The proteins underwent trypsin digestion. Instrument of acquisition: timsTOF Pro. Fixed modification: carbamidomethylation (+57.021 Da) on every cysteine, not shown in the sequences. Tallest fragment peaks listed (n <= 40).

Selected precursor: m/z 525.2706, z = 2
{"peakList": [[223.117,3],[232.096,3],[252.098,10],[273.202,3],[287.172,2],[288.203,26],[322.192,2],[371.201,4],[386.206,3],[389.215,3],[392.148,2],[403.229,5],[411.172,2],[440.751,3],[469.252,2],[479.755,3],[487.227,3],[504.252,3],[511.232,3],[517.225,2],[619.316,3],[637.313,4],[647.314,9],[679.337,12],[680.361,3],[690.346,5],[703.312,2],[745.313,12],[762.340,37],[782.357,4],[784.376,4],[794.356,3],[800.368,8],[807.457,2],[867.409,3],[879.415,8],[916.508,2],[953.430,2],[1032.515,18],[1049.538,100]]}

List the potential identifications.
RVDFEDLR
Assignment confidence: near certain

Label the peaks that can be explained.
1049.538  p
762.340  b6
288.203  y2
745.313  b6-NH3
679.337  y5
647.314  b5
403.229  y3
371.201  b3
619.316  a5
386.206  y3-NH3
392.148  internal DFE

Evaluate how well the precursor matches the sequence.
Computed m/z 525.2724, giving -3.3 ppm error.

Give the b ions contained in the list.
b3, b5 and b6.

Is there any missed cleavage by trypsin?
missed=1; after R1.